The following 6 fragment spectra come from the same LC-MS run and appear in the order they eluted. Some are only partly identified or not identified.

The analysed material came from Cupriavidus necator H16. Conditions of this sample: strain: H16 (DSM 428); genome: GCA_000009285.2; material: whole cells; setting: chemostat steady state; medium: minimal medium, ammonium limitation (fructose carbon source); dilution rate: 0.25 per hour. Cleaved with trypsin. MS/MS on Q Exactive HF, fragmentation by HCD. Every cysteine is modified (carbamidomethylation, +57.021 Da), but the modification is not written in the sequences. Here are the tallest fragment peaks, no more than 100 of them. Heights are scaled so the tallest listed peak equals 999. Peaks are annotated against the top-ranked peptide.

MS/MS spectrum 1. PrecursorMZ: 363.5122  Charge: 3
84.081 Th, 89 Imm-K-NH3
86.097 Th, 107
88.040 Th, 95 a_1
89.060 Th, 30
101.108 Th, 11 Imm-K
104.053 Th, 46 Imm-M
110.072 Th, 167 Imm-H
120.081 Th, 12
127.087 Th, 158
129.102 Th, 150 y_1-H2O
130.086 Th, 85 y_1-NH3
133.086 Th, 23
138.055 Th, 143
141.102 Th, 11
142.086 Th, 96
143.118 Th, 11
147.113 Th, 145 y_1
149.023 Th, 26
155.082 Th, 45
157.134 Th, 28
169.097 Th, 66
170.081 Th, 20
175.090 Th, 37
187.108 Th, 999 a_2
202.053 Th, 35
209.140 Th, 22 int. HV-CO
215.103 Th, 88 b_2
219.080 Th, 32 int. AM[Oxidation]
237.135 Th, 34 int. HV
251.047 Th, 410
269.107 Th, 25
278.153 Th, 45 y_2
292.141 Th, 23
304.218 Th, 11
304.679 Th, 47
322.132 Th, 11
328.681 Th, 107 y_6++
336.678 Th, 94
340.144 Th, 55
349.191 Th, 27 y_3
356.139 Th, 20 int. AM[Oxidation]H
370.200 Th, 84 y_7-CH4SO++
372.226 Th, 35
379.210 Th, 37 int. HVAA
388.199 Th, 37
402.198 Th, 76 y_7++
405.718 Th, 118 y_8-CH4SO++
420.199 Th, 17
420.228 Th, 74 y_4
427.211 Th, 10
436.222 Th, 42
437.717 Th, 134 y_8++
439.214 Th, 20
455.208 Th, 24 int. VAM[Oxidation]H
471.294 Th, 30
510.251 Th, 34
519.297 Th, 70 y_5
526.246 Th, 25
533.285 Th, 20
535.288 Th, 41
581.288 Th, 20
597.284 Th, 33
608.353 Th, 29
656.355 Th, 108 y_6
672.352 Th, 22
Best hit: DVAM[Oxidation]HVAAMK, probability 0.90
Order taken from the database: D1-V2

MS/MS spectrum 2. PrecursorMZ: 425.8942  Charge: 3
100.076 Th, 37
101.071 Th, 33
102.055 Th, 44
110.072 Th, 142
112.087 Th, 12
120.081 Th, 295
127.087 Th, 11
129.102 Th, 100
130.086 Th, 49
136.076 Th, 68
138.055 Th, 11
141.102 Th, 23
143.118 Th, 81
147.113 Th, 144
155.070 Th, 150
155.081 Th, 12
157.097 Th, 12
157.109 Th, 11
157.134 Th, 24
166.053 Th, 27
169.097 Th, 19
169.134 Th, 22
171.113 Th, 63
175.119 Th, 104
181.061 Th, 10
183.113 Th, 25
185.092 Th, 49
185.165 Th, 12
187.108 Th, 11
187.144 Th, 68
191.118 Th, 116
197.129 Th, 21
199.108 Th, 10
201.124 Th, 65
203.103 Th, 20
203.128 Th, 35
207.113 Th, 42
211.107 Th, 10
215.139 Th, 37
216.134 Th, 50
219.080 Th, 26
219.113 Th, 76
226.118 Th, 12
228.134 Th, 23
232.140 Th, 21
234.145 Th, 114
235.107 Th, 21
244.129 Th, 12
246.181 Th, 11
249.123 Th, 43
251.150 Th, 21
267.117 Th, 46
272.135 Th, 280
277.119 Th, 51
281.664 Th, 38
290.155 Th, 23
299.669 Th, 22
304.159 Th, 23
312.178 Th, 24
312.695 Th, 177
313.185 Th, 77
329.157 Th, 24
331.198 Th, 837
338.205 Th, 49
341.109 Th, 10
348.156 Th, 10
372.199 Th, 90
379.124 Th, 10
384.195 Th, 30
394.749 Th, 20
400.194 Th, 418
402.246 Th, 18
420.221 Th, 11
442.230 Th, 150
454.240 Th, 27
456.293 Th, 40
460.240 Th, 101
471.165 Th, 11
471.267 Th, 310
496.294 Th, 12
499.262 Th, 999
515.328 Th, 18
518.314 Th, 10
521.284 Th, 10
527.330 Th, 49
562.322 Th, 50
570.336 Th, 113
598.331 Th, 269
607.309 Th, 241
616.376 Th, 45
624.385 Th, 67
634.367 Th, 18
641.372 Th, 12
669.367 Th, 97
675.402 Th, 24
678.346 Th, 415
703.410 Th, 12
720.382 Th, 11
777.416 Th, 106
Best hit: no reliable match

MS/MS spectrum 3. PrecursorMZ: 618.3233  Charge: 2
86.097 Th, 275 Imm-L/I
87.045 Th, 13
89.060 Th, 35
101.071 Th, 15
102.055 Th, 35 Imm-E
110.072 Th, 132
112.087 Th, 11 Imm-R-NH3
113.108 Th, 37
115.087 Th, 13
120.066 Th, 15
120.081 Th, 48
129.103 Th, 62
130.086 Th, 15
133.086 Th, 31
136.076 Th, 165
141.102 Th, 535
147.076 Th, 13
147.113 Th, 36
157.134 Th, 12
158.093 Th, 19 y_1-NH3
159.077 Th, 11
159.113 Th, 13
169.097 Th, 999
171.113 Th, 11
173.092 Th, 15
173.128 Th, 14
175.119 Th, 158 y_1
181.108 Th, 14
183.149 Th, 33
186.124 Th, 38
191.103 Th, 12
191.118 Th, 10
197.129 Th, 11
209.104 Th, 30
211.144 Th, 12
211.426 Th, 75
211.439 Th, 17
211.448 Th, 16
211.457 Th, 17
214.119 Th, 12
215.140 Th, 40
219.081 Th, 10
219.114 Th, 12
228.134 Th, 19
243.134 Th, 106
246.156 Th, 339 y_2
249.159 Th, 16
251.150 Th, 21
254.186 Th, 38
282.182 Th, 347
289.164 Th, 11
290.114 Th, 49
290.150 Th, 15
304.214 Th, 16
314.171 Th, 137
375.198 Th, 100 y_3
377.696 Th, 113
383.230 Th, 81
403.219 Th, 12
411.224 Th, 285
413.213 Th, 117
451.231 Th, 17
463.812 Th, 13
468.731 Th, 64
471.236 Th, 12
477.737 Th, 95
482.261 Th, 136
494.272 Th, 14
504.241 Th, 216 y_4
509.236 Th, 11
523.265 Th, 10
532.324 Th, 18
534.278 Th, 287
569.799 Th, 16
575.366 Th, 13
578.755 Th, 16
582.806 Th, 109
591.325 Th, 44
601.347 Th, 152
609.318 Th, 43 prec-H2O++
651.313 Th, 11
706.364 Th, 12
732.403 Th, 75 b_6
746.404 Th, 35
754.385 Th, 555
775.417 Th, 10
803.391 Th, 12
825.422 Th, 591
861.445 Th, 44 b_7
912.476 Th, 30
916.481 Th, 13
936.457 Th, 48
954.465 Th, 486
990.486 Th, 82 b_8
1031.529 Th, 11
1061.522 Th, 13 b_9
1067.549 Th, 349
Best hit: RILTM[Oxidation]TEEAR, probability 0.35

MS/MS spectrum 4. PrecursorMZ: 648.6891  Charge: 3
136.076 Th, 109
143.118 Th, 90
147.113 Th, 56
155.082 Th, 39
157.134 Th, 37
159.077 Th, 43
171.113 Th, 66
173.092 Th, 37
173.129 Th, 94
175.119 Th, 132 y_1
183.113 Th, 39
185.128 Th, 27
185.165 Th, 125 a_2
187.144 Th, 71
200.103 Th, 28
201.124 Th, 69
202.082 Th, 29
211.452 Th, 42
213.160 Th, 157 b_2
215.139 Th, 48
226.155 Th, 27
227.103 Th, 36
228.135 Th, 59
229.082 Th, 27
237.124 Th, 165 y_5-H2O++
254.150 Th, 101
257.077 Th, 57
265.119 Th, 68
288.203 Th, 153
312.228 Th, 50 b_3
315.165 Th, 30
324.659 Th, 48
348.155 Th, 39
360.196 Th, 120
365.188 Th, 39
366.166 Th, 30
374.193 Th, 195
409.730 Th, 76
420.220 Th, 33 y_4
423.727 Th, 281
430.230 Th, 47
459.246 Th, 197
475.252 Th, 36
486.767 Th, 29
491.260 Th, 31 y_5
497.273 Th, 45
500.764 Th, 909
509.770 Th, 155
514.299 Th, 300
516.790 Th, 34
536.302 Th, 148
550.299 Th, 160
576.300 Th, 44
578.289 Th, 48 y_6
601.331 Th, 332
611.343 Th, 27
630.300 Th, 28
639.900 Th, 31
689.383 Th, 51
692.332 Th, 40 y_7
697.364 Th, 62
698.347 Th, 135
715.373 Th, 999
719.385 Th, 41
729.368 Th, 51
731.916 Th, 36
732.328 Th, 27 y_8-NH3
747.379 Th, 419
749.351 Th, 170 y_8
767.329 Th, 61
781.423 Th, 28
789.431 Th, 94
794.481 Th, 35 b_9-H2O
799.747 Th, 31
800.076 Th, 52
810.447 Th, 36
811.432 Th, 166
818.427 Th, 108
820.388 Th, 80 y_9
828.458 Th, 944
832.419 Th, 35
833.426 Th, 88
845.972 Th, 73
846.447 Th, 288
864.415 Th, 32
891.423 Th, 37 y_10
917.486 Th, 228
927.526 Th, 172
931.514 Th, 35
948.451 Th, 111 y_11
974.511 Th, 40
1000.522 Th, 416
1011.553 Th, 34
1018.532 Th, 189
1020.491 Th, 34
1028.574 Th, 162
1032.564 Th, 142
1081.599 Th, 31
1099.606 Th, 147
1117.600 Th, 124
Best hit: IVVLATGGTIAGAAGNSASSAR, probability 0.90
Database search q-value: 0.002; Order taken from the database: I1-V2, L4-A11, S19-A21

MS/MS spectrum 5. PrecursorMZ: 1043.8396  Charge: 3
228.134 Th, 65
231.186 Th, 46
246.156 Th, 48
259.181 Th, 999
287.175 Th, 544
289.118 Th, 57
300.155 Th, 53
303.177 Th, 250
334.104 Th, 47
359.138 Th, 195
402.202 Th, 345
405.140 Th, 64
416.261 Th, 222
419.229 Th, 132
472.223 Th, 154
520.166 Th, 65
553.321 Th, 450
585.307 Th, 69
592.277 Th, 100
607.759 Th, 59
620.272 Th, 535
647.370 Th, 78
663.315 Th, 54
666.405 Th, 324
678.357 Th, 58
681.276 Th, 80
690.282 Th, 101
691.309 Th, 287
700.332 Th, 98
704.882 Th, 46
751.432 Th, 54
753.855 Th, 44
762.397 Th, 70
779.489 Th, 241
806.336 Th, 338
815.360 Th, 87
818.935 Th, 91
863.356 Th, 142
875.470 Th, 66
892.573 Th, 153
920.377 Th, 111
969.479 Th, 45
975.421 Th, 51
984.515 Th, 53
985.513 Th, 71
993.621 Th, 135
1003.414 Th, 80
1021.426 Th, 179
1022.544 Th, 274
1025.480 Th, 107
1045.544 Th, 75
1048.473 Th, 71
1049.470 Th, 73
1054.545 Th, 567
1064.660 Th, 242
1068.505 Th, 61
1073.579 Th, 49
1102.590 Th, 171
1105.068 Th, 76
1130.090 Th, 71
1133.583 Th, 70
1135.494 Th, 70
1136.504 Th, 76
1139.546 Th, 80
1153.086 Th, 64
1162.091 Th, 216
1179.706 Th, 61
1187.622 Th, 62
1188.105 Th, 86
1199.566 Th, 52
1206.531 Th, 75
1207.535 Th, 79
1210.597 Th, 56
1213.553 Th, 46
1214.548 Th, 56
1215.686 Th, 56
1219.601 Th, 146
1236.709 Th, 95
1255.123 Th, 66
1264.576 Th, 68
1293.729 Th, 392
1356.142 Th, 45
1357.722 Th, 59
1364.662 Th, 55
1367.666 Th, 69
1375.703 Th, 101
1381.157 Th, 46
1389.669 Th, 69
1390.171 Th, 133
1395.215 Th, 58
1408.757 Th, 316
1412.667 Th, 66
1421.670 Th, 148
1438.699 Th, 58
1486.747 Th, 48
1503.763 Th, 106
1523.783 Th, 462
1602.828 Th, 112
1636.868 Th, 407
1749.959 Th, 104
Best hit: no reliable match

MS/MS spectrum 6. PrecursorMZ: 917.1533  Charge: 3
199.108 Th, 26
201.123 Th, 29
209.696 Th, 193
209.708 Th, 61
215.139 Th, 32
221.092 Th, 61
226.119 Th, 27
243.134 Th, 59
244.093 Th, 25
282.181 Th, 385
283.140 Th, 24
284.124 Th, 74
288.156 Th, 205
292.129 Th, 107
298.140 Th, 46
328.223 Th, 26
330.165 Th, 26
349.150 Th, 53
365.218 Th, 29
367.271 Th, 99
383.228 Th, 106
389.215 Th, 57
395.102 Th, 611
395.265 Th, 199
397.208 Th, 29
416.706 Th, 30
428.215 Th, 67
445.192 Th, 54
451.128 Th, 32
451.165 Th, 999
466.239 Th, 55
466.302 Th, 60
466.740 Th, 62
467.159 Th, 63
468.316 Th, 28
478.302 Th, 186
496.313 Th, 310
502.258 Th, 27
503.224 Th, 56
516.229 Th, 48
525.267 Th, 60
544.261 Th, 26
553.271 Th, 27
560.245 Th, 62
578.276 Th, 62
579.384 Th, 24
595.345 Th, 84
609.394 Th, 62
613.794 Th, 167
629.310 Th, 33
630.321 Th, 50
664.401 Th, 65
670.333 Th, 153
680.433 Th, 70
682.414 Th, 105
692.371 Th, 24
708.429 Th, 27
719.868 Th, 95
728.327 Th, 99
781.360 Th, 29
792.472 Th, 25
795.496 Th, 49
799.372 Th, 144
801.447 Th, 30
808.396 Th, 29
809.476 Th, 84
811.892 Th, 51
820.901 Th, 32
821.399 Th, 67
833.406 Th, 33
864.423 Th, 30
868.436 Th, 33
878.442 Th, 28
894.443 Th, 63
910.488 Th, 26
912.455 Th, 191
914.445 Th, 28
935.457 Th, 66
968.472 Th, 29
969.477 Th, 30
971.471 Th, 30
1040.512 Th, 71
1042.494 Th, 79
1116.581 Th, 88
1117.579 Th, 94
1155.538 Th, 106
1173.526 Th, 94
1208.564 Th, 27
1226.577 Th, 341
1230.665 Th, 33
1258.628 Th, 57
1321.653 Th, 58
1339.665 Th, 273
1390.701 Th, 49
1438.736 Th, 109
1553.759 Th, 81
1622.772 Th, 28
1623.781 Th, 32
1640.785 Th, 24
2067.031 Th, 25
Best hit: no reliable match